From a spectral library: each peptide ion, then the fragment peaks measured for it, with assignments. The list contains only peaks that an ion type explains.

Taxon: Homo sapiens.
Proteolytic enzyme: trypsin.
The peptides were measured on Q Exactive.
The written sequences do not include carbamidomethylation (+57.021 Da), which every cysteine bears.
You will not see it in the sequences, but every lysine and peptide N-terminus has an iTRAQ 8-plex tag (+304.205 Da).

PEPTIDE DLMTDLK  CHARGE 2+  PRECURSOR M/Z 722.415
[
[104.053,863] = M immonium
[420.237,10000] = b1
[451.315,3598] = y1
[505.326,1089] = a2
[533.324,3551] = b2
[564.399,1990] = y2
[636.376,739] = a3
[664.360,1726] = b3
[780.477,608] = y4
[880.436,2819] = b5
[993.519,699] = b6
]
Estimated probability: 99%

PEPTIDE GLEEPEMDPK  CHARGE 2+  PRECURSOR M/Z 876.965
[
[305.210,1742] = cleaved tag
[362.231,3236] = b1
[447.321,1285] = a2
[451.316,2010] = y1
[473.170,432] = int(PEMD)
[475.316,1932] = b2
[530.358,507] = y2-H2O
[548.369,10000] = y2
[576.363,770] = a3
[604.359,3024] = b3
[705.408,877] = a4
[733.401,3257] = b4
[959.490,570] = b6
[1205.559,1713] = b8
]
Estimated probability: 99%